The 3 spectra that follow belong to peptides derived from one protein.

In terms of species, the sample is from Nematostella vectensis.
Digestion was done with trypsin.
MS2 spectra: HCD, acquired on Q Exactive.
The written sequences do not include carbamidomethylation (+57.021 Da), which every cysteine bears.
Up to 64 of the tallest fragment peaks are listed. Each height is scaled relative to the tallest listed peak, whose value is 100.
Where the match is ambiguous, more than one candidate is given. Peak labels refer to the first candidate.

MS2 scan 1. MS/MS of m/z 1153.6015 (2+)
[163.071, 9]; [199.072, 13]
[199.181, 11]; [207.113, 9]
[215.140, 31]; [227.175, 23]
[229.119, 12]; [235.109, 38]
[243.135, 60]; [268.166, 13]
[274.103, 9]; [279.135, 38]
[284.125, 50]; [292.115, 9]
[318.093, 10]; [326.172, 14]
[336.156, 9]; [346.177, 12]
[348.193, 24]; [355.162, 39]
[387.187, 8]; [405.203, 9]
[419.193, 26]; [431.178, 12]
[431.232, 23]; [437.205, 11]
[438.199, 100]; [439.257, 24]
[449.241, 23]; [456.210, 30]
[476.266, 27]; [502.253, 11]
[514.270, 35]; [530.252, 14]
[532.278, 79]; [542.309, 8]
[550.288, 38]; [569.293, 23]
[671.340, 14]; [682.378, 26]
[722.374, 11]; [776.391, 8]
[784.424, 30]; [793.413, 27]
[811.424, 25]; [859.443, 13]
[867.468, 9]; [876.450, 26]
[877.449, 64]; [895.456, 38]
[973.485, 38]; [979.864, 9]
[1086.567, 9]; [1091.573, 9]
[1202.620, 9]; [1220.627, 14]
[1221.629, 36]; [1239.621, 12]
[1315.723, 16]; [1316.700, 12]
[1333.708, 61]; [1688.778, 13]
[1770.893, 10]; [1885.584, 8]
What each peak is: 532.278 -> b5-H2O; 877.449 -> b8-H2O; 1333.708 -> b12; 284.125 -> int PAD; 355.162 -> int PADA; 895.456 -> b8; 235.109 -> b2; 550.288 -> b5; 973.485 -> y10; 456.210 -> int PADAT; 348.193 -> b3; 439.257 -> int PVEL; 569.293 -> int PADATL; 449.241 -> b4; 431.232 -> b4-H2O; 671.340 -> int PFTPVE; 326.172 -> int PVE; 1220.627 -> b11; 346.177 -> int TPF; 1770.893 -> b17-H2O; 207.113 -> a2; 405.203 -> y4; 867.468 -> a8; 1091.573 -> b10; 274.103 -> y3-H2O; 1202.620 -> b11-H2O; 1086.567 -> y11; 163.071 -> y2; 292.115 -> y3; 387.187 -> y4-H2O; 776.391 -> b7-H2O
Best hit: YALTTPFTPVELPADATLLESG - confident

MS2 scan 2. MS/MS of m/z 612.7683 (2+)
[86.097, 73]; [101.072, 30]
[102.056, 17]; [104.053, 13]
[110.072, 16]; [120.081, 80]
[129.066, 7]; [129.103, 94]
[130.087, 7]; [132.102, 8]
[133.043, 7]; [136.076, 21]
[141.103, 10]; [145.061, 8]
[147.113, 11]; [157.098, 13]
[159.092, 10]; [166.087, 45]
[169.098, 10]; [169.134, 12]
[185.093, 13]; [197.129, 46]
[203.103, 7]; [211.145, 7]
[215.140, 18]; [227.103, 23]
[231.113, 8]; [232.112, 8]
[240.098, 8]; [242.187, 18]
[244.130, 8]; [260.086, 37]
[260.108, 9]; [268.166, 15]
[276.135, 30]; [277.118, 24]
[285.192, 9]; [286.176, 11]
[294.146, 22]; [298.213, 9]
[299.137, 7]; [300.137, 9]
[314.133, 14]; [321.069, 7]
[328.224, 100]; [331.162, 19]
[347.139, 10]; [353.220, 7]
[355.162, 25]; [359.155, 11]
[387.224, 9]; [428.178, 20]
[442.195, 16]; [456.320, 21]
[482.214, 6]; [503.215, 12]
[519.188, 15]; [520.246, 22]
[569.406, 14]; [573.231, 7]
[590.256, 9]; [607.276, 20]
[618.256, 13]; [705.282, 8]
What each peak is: 120.081 -> imm(F); 166.087 -> y1; 260.086 -> b3; 101.072 -> imm(Q); 276.135 -> y2-H2O; 355.162 -> int PEQ; 277.118 -> y2-NH3; 520.246 -> y4; 294.146 -> y2; 607.276 -> y5; 331.162 -> a4; 102.056 -> imm(E); 442.195 -> int SPEQ; 519.188 -> b5; 314.133 -> int SPE; 618.256 -> b6; 503.215 -> y4-NH3; 359.155 -> b4; 347.139 -> int CVS; 590.256 -> y5-NH3; 145.061 -> b2; 705.282 -> b7; 133.043 -> imm(C(cam))
Best hit: SGDVCVSPEQF - confident

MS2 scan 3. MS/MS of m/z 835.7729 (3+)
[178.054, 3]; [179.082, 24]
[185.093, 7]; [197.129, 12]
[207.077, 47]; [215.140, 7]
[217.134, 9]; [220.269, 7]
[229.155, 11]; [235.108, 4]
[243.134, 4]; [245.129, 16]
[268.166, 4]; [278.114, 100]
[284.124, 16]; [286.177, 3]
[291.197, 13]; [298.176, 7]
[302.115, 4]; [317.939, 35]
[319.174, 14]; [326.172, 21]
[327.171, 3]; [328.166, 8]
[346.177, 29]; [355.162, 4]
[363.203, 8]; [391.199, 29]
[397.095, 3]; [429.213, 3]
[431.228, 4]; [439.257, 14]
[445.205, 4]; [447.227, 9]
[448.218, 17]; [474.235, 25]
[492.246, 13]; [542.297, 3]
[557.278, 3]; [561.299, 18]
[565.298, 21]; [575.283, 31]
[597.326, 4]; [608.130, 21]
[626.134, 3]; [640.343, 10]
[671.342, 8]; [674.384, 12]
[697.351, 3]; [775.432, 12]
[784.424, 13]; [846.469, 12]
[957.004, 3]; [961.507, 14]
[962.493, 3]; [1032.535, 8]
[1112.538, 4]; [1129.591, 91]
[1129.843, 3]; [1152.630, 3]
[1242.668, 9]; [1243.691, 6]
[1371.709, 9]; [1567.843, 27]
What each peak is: 278.114 -> b2; 1129.591 -> y11; 207.077 -> b1; 575.283 -> b5-H2O; 346.177 -> int TPF; 391.199 -> b3; 1567.843 -> y15; 474.235 -> b4-H2O; 179.082 -> a1; 565.298 -> y11++; 326.172 -> int PVE; 561.299 -> y5; 448.218 -> y4; 245.129 -> int PF; 284.124 -> int PAD; 319.174 -> y3; 439.257 -> int PVEL; 961.507 -> y9; 784.424 -> y15++; 492.246 -> b4; 197.129 -> int PV; 775.432 -> y7; 674.384 -> y6; 846.469 -> y8; 217.134 -> int PF-CO; 1242.668 -> y12; 447.227 -> int TTPF; 1371.709 -> y13; 328.166 -> int TPF-H2O; 1032.535 -> y10; 363.203 -> a3; 671.342 -> int PFTPVE; 215.140 -> int LT; 298.176 -> int TPV; 268.166 -> int ALT-H2O; 243.134 -> int EL; 355.162 -> int PADA; 957.004 -> y18++; 286.177 -> int ALT; 542.297 -> int PFTPV
Best hit: [Carbamyl]-YALTTPFTPVELPADATLLESGR - probable

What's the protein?
Uncharacterized protein (NEMVEDRAFT_v1g213955, A7SL33).

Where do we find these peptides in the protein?
SGDVCVSPEQF (21-31), YALTTPFTPVELPADATLLESG (95-116), YALTTPFTPVELPADATLLESGR (95-117).

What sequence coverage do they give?
Covered: 34 of 206 residues = 17%.